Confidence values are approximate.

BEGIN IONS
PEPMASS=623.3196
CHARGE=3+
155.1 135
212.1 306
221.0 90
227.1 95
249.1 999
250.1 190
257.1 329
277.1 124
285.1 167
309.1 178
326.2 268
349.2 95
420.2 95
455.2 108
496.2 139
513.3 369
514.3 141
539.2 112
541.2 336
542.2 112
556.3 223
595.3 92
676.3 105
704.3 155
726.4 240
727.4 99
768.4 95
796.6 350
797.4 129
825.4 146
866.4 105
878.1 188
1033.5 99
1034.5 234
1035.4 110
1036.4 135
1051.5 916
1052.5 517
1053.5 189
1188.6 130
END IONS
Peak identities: y1 at 155.1; y2 at 212.1; a2 at 249.1; b2 at 277.1; y3-NH3 at 309.1; y3 at 326.2; y4 at 455.2; b9-H2O^2+ at 513.3; y5-NH3 at 539.2; y5 at 556.3; y11^2+ at 595.3; y7 at 726.4; y7 13C at 727.4; y15^2+ at 796.6; y8 at 825.4; y16^2+ at 878.1; y10-H2O at 1033.5; y10-NH3 at 1034.5; y10-NH3 13C at 1035.4; y10 at 1051.5; y10 13C at 1052.5; y11 at 1188.6
Call: LYGAQFHPEVGLTENGK(+8), 99%
Calculated mass: 1866.9356 Da
Explained intensity: 69%
Bond coverage: 11 of 16
Organism: Homo sapiens
Measured neutral mass: 1866.937 Da
Residues the ladder does not order: G3-F6, P8-E9, G11-L12

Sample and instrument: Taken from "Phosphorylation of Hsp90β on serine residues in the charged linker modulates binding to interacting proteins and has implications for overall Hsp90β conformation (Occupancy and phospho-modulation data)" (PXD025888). The origin of the sample is Homo sapiens. Acquired on Orbitrap Fusion. Fragment tolerance: 0.5 m/z.